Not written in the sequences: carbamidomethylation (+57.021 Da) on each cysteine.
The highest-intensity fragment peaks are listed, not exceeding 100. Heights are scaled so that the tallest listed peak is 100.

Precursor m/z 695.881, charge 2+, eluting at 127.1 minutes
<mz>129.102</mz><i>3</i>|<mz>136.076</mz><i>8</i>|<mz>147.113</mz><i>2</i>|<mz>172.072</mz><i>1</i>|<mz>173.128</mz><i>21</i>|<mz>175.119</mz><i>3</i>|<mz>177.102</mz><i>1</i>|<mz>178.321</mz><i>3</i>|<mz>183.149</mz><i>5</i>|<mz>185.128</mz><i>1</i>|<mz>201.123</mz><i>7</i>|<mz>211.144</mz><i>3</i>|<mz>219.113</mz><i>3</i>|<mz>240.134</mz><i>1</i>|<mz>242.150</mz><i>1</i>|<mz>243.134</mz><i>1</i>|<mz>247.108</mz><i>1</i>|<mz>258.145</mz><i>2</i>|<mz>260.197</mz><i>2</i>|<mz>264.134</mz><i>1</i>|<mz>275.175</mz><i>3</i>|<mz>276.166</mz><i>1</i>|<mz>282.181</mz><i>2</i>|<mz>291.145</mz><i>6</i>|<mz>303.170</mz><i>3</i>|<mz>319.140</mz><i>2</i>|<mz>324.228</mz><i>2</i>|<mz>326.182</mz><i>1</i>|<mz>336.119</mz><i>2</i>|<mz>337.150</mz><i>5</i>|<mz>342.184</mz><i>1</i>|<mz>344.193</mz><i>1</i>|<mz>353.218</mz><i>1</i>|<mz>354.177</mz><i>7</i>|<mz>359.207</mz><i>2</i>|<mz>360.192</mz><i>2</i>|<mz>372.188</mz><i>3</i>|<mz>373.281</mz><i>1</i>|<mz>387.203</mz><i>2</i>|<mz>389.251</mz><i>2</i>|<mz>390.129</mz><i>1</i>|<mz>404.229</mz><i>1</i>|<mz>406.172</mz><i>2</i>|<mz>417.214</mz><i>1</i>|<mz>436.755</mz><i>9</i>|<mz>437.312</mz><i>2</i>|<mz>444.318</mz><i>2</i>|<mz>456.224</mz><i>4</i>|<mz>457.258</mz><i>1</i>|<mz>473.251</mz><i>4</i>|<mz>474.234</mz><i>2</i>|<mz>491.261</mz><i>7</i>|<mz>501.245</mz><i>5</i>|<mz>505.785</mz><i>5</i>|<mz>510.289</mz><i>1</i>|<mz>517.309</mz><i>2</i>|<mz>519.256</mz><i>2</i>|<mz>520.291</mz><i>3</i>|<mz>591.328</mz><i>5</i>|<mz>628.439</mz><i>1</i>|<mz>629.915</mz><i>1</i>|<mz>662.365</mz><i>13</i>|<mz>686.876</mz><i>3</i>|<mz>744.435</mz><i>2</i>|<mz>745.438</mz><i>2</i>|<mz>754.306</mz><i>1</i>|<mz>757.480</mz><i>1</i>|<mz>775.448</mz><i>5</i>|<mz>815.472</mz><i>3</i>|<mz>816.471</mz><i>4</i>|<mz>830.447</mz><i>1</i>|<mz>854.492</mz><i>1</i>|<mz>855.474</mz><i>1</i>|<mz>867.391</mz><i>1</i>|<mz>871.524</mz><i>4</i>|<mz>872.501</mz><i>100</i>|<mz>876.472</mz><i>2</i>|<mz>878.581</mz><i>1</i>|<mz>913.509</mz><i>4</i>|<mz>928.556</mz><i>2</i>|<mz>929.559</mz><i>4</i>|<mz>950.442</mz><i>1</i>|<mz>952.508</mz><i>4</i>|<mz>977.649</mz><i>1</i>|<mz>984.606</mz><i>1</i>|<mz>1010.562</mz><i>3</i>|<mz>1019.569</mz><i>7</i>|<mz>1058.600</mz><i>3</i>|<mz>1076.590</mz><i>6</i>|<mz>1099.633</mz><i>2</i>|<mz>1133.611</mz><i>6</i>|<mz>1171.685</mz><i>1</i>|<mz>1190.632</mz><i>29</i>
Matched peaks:
175.119 y1
276.166 y2
389.251 y3
520.291 y4
591.328 y5
662.365 y6
775.448 y7
872.501 y8
436.755 y8 2+
1019.569 y9
510.289 y9 2+
1076.590 y10
1133.611 y11
1190.632 y12
201.123 b2
258.145 b3
372.188 b5
519.256 b6
854.492 y8-H2O
855.474 y8-NH3
240.134 b3-H2O
354.177 b5-H2O
501.245 b6-H2O
173.128 a2
344.193 a5
491.261 a6
686.876 parent-H2O 2+
172.072 int. GGG
183.149 int. PI-CO
185.128 int. IA
211.144 int. PI
282.181 int. PIA
319.140 int. GGGF
353.218 int. PIAA
387.203 int. IAAM
417.214 int. AMLT
Likeliest peptide: SLGGGFPIAAMLTR - 0.99
Modified residues: none
Matched intensity: 67%
Bonds covered: 12 of 13
Precursor neutral mass: 1389.747 Da
Order not shown by the fragments: S1-L2

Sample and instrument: The digesting enzyme was trypsin. Frag. method: HCD.